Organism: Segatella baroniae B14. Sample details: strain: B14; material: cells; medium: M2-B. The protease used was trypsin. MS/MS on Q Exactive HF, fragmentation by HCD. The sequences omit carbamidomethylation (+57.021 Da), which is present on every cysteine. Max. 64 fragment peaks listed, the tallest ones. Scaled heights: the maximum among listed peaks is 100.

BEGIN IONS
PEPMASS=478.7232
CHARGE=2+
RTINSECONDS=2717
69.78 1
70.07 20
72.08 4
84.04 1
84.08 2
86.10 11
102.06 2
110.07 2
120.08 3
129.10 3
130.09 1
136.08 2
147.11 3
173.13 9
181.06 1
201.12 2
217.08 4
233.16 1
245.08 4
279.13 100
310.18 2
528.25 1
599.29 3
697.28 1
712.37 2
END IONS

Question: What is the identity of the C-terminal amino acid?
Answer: Lysine (K).

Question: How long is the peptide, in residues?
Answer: It contains 8 residues.

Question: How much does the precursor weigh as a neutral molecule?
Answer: Subtract 1.00728 from the m/z and multiply the result by 2: 955.432 Da.

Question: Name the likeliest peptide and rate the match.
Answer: DEIASMYK (firm)

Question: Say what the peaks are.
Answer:
* 147.11 = y1
* 310.18 = y2
* 528.25 = y4
* 599.29 = y5
* 712.37 = y6
* 245.08 = b2
* 129.10 = y1-H2O
* 130.09 = y1-NH3
* 217.08 = a2
* 84.04 = immonium E-H2O
* 84.08 = immonium K-NH3
* 86.10 = immonium L/I
* 102.06 = immonium E
* 136.08 = immonium Y